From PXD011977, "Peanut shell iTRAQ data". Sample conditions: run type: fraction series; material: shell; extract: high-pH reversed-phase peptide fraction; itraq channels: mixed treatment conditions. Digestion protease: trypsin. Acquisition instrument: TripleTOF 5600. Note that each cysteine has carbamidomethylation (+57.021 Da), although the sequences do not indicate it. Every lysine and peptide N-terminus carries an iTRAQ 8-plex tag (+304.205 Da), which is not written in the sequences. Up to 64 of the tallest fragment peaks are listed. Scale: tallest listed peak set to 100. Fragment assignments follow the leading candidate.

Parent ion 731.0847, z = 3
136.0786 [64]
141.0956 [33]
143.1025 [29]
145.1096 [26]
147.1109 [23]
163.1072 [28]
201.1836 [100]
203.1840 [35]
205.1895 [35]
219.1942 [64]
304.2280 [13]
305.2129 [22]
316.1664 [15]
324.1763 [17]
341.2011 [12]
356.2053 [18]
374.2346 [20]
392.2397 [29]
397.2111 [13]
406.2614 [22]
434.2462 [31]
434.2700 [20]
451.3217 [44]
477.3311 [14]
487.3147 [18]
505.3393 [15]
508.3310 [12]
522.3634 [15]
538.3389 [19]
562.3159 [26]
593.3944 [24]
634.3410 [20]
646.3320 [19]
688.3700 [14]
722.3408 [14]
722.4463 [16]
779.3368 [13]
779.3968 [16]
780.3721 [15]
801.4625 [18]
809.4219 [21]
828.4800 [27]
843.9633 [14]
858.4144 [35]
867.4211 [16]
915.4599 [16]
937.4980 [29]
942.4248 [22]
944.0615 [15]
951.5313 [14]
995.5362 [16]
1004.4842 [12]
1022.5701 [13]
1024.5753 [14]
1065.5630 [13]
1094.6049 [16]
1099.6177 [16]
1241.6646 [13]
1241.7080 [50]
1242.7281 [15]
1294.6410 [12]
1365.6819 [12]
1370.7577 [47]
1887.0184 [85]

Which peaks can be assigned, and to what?
451.3217	y1
522.3634	y2
593.3944	y3
722.4463	y4
1065.5630	y7
843.9633	y13++
392.2397	b1
1241.7080	b9
1370.7577	b10
487.3147	b2-H2O
828.4800	b5-NH3
477.3311	a2
397.2111	PAID internal
305.2129	whole tag

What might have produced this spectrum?
SLPSRPAIDEVEAAK 99%

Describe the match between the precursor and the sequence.
Using the theoretical m/z of 731.0896, one obtains an error of -6.7 ppm.

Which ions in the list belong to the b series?
b1, b9 and b10.

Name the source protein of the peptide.
Disease resistance R13L4/SHOC-2-like LRR domain-containing protein (Ahy_Scaffold1g107237, A0A444WV47), residues 20 to 34.